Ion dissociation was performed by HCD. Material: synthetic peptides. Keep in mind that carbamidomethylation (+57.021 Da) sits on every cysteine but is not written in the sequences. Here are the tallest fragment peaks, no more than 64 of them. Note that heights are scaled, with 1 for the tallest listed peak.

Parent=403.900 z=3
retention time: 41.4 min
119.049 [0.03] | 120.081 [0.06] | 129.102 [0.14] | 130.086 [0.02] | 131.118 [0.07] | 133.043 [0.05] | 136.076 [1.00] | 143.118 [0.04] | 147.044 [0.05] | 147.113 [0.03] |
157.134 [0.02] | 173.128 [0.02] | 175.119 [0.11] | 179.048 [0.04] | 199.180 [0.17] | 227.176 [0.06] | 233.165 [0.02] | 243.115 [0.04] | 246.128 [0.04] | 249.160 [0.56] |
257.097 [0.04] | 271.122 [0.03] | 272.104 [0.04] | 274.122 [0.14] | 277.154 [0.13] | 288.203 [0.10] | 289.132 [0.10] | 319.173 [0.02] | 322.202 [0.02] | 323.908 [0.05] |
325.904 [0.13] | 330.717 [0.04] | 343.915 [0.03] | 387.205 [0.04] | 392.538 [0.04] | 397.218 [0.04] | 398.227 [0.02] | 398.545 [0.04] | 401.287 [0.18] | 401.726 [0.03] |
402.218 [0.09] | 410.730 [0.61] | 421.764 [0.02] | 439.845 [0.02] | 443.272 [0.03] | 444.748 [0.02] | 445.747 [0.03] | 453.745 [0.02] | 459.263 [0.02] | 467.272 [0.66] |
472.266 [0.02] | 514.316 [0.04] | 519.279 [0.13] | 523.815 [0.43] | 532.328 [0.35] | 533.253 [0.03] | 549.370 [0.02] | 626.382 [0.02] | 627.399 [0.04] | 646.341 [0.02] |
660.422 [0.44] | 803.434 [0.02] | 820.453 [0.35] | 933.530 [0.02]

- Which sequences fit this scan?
  YLICKMLLR
ID confidence: 0.99
Other possibilities: none in contention

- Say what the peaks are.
  136.076 imm(Y), 467.272 y7++, 410.730 y6++, 249.160 a2, 660.422 y5, 523.815 y8++, 532.328 y4, 820.453 y6, 401.287 y3, 199.180 int. LI-CO, 274.122 int. IC, 277.154 b2, 175.119 y1, 288.203 y2, 289.132 int. CK, 402.218 y6-NH3++, 227.176 int. LI, 133.043 imm(C(cam)), 246.128 int. IC-CO, 387.205 int. LIC, 330.717 y5++, 514.316 y4-H2O, 398.227 parent-NH3+++, 322.202 y5-NH3++, 933.530 y7

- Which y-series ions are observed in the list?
  y1, y2, y3, y4, y5, y6, y7 and y8.

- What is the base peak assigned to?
  m/z 136.076 is due to imm(Y), that is, the immonium ion of tyrosine.